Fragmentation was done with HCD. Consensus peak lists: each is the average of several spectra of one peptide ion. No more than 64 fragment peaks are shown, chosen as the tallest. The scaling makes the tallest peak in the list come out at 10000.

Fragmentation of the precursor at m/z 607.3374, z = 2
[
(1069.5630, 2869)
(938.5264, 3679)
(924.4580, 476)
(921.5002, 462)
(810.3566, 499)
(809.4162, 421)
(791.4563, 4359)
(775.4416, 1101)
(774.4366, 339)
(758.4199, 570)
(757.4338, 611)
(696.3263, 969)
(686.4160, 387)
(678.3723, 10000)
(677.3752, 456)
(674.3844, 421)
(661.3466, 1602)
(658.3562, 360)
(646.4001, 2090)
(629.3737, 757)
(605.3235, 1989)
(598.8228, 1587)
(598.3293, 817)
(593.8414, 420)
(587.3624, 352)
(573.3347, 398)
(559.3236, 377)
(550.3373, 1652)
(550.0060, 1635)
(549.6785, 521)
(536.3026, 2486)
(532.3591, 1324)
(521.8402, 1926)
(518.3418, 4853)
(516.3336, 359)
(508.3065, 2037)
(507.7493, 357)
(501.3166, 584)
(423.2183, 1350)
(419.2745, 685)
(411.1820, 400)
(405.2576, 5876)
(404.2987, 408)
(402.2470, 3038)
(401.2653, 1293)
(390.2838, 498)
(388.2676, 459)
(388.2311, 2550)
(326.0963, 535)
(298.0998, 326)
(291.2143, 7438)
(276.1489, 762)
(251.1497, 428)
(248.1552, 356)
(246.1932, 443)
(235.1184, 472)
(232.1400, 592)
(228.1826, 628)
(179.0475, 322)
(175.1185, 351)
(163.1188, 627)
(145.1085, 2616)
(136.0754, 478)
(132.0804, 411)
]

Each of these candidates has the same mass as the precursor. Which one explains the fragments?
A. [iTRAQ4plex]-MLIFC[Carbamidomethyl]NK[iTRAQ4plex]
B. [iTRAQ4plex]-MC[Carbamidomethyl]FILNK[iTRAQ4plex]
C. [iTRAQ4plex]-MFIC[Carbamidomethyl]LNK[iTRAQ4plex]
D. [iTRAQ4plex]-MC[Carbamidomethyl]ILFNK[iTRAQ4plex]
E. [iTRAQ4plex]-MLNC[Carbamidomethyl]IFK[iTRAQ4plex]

C
Compare the matched b and y ions: 5 for A, 7 for B, 11 for C, 5 for D and 3 for E.

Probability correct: 0.99
Peak annotations: {"145.1085": "cleaved tag", "248.1552": "a1", "276.1489": "b1", "291.2143": "y1", "388.2311": "y2-NH3", "405.2576": "y2", "423.2183": "b2", "501.3166": "y3-NH3", "508.3065": "a3", "518.3418": "y3", "536.3026": "b3", "598.3293": "precursor-H2O(2+)", "598.8228": "precursor-NH3(2+)", "661.3466": "y4-NH3", "678.3723": "y4", "696.3263": "b4", "774.4366": "y5-NH3", "791.4563": "y5", "809.4162": "b5", "921.5002": "y6-NH3", "938.5264": "y6"}